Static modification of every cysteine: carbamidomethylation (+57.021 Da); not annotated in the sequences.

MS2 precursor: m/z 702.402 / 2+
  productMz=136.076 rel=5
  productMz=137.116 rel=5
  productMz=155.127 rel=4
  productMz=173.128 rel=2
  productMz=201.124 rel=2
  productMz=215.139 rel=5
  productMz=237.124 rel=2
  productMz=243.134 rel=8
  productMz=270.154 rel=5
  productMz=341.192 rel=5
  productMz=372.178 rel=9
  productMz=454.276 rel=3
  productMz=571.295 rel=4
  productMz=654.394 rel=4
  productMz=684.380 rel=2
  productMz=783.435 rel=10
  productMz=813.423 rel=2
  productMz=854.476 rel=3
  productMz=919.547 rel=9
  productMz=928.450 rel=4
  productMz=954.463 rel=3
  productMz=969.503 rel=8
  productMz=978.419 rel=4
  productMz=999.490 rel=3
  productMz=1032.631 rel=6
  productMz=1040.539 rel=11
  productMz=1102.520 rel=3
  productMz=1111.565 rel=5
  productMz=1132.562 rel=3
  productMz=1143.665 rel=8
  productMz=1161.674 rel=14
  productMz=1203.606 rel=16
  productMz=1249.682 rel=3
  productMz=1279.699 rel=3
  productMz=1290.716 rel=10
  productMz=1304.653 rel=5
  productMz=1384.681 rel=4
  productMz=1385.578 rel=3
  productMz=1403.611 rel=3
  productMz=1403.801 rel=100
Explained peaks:
1403.801 p
1161.674 y(10)
783.435 y(7)
1290.716 y(11)
919.547 y(8)
372.178 b(3)
243.134 b(2)
1143.665 y(10)-H2O
1032.631 y(9)
215.139 a(2)
137.116 y(1)-H2O
341.192 y(3)
270.154 y(2)
654.394 y(6)
155.127 y(1)
1249.682 b(11)
454.276 y(4)
Shortlist:
  LEELK(+8)ESILADK(+8), secure
Formula: C49[13C]12H106N10[15N]4O22
Bonds covered: 10 of 11
Protein: 26S proteasome non-ATPase regulatory subunit 10 (PSMD10, O75832)
Protein's organism: Homo sapiens
Measured neutral mass: 1402.789 Da
Residues whose order the peaks leave open: S7-I8

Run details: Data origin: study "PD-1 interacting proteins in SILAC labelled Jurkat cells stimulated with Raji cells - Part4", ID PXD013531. In terms of species, the sample is from Homo sapiens. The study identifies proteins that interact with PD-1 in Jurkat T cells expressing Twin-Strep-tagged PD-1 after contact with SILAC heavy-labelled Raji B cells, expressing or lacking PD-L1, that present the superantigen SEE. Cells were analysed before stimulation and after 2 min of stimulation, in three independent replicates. Experimental condition: strain: Jurkat T cells with heavy-labelled Raji B cells; material: PD-1-OST affinity-purified complexes from cell lysate; extract: Strep-Tactin affinity purification. Protease for the digest: trypsin. The spectra were recorded on Orbitrap Fusion Lumos. Fragment peaks have been charge-reduced to 1+ wherever their charge could be determined.